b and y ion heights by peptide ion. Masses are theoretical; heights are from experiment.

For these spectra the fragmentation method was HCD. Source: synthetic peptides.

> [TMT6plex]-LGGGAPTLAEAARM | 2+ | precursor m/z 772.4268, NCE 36
150.058 = 1 [y(1)], 306.159 = 10 [y(2)], 343.254 = 100 [b(1)], 377.197 = 7 [y(3)], 400.276 = 29 [b(2)],
448.234 = 71 [y(4)], 457.297 = 16 [b(3)], 480.253 = 2 [y(9)^2+], 514.319 = 33 [b(4)], 577.276 = 6 [y(5)],
585.356 = 84 [b(5)], 648.313 = 10 [y(6)], 682.409 = 3 [b(6)], 697.901 = 31 [b(13)^2+], 761.397 = 7 [y(7)],
783.456 = 37 [b(7)], 862.445 = 3 [y(8)], 896.540 = 20 [b(8)], 959.498 = 33 [y(9)], 967.577 = 16 [b(9)],
1030.535 = 6 [y(10)], 1087.556 = 6 [y(11)], 1096.620 = 19 [b(10)], 1144.578 = 11 [y(12)], 1167.657 = 6 [b(11)],
1201.599 = 54 [y(13)], 1238.694 = 5 [b(12)]

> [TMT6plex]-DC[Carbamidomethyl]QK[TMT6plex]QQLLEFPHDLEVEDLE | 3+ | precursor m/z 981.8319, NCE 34
148.060 = 4 [y(1)], 261.145 = 3 [y(2)], 345.197 = 6 [b(1)], 495.776 = 6 [b(4)^2+], 505.228 = 3 [b(2)],
559.805 = 8 [b(5)^2+], 623.834 = 28 [b(6)^2+], 680.376 = 38 [b(7)^2+], 736.918 = 32 [b(8)^2+], 801.440 = 100 [b(9)^2+],
874.974 = 66 [b(10)^2+], 923.500 = 3 [b(11)^2+], 992.030 = 3 [b(12)^2+], 1049.543 = 9 [b(13)^2+], 1106.085 = 2 [b(14)^2+],
1170.607 = 3 [b(15)^2+], 1195.548 = 2 [y(10)], 1246.661 = 1 [b(6)], 1342.176 = 1 [b(18)^2+], 1359.745 = 1 [b(7)],
1601.872 = 2 [b(9)], 1748.941 = 1 [b(10)]

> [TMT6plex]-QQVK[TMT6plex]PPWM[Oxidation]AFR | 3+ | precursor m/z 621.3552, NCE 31
120.081 = 6 [Imm-F], 175.119 = 25 [y(1)], 322.187 = 2 [y(2)], 358.229 = 12 [b(1)], 393.224 = 4 [y(3)],
460.726 = 3 [y(7)^2+], 471.810 = 100 [b(4)^2+], 486.287 = 9 [b(2)], 520.337 = 7 [b(5)^2+], 585.356 = 11 [b(3)],
639.355 = 6 [y(8)^2+], 661.903 = 15 [b(7)^2+], 688.889 = 4 [y(9)^2+], 735.421 = 9 [b(8)^2+], 752.918 = 7 [y(10)^2+],
770.939 = 11 [b(9)^2+], 844.473 = 11 [b(10)^2+], 920.445 = 19 [y(7)], 942.614 = 6 [b(4)]

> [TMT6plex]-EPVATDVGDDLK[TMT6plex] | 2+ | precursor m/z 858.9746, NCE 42
359.213 = 100 [b(1)], 376.276 = 46 [y(1)], 456.266 = 26 [b(2)], 489.360 = 55 [y(2)], 555.334 = 22 [b(3)],
604.387 = 21 [y(3)], 626.371 = 11 [b(4)], 719.414 = 4 [y(4)], 727.419 = 2 [b(5)], 776.435 = 14 [y(5)],
842.446 = 16 [b(6)], 875.504 = 11 [y(6)], 941.514 = 2 [b(7)], 990.531 = 4 [y(7)], 998.536 = 1 [b(8)],
1091.578 = 3 [y(8)], 1113.562 = 2 [b(9)], 1162.615 = 3 [y(9)], 1228.589 = 3 [b(10)], 1358.736 = 3 [y(11)]

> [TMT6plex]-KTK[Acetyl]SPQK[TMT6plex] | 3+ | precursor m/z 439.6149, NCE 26
252.671 = 2 [y(2)^2+], 301.197 = 100 [y(3)^2+], 315.213 = 8 [b(3)^2+], 344.713 = 17 [y(4)^2+], 358.729 = 30 [b(4)^2+],
376.276 = 44 [y(1)], 407.255 = 9 [b(5)^2+], 459.313 = 18 [b(2)], 471.285 = 5 [b(6)^2+], 504.334 = 17 [y(2)],
601.387 = 86 [y(3)], 629.418 = 13 [b(3)], 688.419 = 19 [y(4)], 716.450 = 35 [b(4)]

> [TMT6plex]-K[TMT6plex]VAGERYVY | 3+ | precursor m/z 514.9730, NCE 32
182.081 = 70 [y(1)], 281.150 = 19 [y(2)], 294.218 = 70 [b(1)^2+], 343.752 = 52 [b(2)^2+], 379.270 = 59 [b(3)^2+],
407.781 = 22 [b(4)^2+], 472.302 = 100 [b(5)^2+], 550.353 = 22 [b(6)^2+], 587.428 = 7 [b(1)], 600.314 = 33 [y(4)],
631.885 = 11 [b(7)^2+], 681.419 = 11 [b(8)^2+], 786.378 = 33 [y(6)], 857.415 = 59 [y(7)], 956.484 = 52 [y(8)]

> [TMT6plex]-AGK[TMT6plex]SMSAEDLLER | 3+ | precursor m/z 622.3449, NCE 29
175.119 = 36 [y(1)], 301.207 = 6 [b(1)], 304.162 = 2 [y(2)], 358.247 = 3 [b(3)^2+], 401.763 = 4 [b(4)^2+],
417.246 = 2 [y(3)], 467.283 = 5 [b(5)^2+], 510.799 = 9 [b(6)^2+], 530.330 = 37 [y(4)], 546.318 = 7 [b(7)^2+],
610.839 = 12 [b(8)^2+], 645.357 = 6 [y(5)], 668.353 = 100 [b(9)^2+], 724.895 = 32 [b(10)^2+], 774.399 = 3 [y(6)],
781.437 = 13 [b(11)^2+], 782.914 = 8 [y(12)^2+], 845.436 = 11 [y(7)], 845.958 = 19 [b(12)^2+], 932.468 = 7 [y(8)],
1063.509 = 4 [y(9)], 1150.541 = 5 [y(10)]

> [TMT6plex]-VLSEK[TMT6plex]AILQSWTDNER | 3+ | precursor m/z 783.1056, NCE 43
175.119 = 85 [y(1)], 304.162 = 11 [y(2)], 329.239 = 77 [b(1)], 418.204 = 100 [y(3)], 442.323 = 30 [b(2)],
508.331 = 34 [b(5)^2+], 529.355 = 16 [b(3)], 533.231 = 8 [y(4)], 543.850 = 52 [b(6)^2+], 600.392 = 33 [b(7)^2+],
634.279 = 7 [y(5)], 656.934 = 16 [b(8)^2+], 658.397 = 14 [b(4)], 720.963 = 10 [b(9)^2+], 764.479 = 6 [b(10)^2+],
820.358 = 6 [y(6)], 907.390 = 10 [y(7)], 953.497 = 2 [y(14)^2+], 1010.039 = 2 [y(15)^2+], 1015.655 = 4 [b(5)],
1035.449 = 5 [y(8)], 1086.692 = 3 [b(6)], 1087.099 = 1 [b(15)^2+], 1148.533 = 9 [y(9)], 1199.776 = 2 [b(7)],
1261.617 = 4 [y(10)], 1332.654 = 4 [y(11)]

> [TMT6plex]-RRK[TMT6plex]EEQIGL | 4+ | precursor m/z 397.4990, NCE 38
132.102 = 31 [y(1)], 189.123 = 15 [y(2)], 271.690 = 2 [b(2)^2+], 300.548 = 5 [b(3)^3+], 343.562 = 16 [b(4)^3+],
386.577 = 85 [b(5)^3+], 429.263 = 100 [b(6)^3+], 430.266 = 2 [y(4)], 466.958 = 11 [b(7)^3+], 485.965 = 16 [b(8)^3+],
514.840 = 3 [b(4)^2+], 579.361 = 12 [b(5)^2+], 643.391 = 10 [b(6)^2+]

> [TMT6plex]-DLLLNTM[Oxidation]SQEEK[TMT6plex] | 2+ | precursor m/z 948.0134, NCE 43
345.197 = 100 [b(1)], 376.276 = 28 [y(1)], 458.281 = 67 [b(2)], 505.318 = 14 [y(2)], 571.365 = 53 [b(3)],
634.361 = 6 [y(3)], 684.449 = 17 [b(4)], 762.419 = 4 [y(4)], 798.492 = 8 [b(5)], 849.452 = 5 [y(5)],
899.540 = 2 [b(6)], 1261.666 = 2 [b(9)]